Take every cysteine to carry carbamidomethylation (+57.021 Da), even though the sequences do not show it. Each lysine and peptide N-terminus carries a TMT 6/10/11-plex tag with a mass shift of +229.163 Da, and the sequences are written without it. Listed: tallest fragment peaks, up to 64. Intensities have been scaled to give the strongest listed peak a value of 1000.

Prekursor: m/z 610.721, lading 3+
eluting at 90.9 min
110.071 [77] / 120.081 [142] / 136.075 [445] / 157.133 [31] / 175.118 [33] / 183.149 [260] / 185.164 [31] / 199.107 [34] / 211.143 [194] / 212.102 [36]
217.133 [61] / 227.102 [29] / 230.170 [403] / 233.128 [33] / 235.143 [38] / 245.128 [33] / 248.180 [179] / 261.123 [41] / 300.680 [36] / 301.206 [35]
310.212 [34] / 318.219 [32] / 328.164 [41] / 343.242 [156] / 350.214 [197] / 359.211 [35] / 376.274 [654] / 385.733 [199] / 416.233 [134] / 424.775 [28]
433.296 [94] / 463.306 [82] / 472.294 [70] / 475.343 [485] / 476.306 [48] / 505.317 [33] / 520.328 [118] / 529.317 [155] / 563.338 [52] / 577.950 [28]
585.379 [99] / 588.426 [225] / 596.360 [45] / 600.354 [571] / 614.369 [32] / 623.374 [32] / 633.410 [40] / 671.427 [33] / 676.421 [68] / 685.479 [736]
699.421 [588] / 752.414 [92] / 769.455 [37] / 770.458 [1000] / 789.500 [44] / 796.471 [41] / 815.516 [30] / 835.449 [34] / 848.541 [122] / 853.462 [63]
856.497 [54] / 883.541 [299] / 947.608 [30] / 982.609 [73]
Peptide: ADLAVAIVYPLVK, high, 99%
PTMs: only the fixed ones; Molecular formula: C82[13C]8H150N16[15N]2O21; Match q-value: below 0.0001; Taxon: Mus musculus; Precursor neutral mass: 1829.141 Da; Order taken from the database: none
Peak identities: immonium Y 136.075, int PL-CO 183.149, int PL 211.143, tag ion 230.170, int YP-CO 233.128, int YP 261.123, b1 301.206, int PLV 310.212, y4++ 343.242, y1 376.274, b2 416.233, y5++ 424.775, y2 475.343, b3 529.317, y3 588.426, b4 600.354, a5 671.427, y4 685.479, b5 699.421, b6 770.458, y5 848.541, b7 883.541, y6 947.608, b8 982.609

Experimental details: Species sampled: Mus musculus. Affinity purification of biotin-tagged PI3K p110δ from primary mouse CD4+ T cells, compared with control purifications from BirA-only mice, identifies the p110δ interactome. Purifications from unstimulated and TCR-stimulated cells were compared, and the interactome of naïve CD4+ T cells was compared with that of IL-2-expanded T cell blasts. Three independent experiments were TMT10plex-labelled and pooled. The sample: material: CD4+ T cell blasts; extract: streptavidin affinity purification; mixed: p110δ-AviTag vs control pull-down, unstimulated vs TCR-stimulated. The enzyme used for digestion was trypsin. Instrument: Q Exactive Plus; fragmentation: HCD.